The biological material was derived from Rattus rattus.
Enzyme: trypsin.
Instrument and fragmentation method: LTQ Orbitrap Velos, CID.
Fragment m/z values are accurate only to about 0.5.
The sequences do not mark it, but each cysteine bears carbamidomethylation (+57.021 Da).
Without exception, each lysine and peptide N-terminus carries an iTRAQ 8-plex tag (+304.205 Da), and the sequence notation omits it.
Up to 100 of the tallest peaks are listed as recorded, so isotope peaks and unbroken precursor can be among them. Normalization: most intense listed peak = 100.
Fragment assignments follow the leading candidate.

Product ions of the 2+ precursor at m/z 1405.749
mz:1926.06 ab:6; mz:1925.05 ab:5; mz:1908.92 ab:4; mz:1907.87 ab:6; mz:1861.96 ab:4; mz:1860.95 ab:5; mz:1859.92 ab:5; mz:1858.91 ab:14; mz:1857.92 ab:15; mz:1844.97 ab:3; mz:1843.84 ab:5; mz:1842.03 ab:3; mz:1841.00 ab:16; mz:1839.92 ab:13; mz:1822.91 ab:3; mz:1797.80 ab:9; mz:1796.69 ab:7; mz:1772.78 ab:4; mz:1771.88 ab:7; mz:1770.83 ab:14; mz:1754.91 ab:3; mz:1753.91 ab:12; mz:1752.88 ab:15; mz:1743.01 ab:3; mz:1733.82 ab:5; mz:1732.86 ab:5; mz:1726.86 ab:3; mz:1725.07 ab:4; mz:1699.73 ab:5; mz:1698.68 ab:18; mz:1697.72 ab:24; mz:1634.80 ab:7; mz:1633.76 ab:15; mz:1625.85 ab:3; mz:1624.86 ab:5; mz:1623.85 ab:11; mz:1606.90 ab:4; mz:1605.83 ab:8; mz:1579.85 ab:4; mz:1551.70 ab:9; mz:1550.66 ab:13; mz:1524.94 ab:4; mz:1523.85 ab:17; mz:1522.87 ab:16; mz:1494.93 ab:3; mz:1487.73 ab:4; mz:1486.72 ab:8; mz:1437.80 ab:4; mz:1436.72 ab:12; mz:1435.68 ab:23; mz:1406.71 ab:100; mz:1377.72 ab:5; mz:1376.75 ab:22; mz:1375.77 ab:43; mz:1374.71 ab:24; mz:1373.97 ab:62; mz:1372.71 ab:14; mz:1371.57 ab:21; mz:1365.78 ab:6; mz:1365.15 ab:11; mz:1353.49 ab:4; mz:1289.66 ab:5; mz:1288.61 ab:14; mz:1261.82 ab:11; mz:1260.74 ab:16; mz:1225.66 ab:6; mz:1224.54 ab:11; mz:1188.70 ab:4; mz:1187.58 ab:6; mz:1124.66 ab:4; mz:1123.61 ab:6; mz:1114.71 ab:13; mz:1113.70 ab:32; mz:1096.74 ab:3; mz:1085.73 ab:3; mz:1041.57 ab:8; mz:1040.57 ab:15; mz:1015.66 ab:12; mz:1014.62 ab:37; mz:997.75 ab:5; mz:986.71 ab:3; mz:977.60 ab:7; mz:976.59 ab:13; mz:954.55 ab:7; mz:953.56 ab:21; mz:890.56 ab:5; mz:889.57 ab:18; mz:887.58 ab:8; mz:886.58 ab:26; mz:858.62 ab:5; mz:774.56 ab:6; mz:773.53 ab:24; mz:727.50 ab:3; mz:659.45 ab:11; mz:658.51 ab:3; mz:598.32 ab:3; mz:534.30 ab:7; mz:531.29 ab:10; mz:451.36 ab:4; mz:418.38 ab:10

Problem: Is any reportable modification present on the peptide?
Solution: Yes. Present: oxidation on M17.

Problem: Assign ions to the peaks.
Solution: 418.38: b(1), 451.36: y(1), 531.29: b(2), 598.32: y(2), 659.45: b(3), 727.50: y(3), 773.53: b(4), 774.56: b(4)+i, 858.62: a(5), 886.58: b(5), 887.58: b(5)+i, 953.56: y(5), 954.55: y(5)+i, 986.71: a(6), 1014.62: b(6), 1015.66: b(6)+i, 1040.57: y(6), 1041.57: y(6)+i, 1085.73: a(7), 1096.74: b(7)-NH3, 1113.70: b(7), 1114.71: b(7)+i, 1187.58: y(7), 1188.70: y(7)+i, 1260.74: b(8), 1261.82: b(8)+i, 1288.61: y(8), 1289.66: y(8)+i, 1375.77: b(9), 1376.75: b(9)+i, 1435.68: y(9), 1436.72: y(9)+i, 1494.93: a(10), 1522.87: b(10), 1523.85: b(10)+i, 1550.66: y(10), 1551.70: y(10)+i, 1605.83: b(11)-H2O, 1623.85: b(11), 1624.86: b(11)+i, 1697.72: y(11), 1698.68: y(11)+i, 1743.01: a(12), 1752.88: b(12)-H2O, 1770.83: b(12), 1771.88: b(12)+i, 1839.92: b(13)-H2O, 1857.92: b(13), 1858.91: b(13)+i, 1907.87: y(13)-NH3, 1908.92: y(13)-NH3+i, 1925.05: y(13), 1926.06: y(13)+i

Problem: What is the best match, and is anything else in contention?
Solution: ILQNIQVFDFTFSPEEM[Oxidation]K [99%]

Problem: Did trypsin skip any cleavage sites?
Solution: None.

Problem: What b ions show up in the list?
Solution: b1, b2, b3, b4, b5, b6, b7, b8, b9, b10, b11, b12 and b13.

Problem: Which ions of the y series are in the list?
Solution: y1, y2, y3, y5, y6, y7, y8, y9, y10, y11 and y13.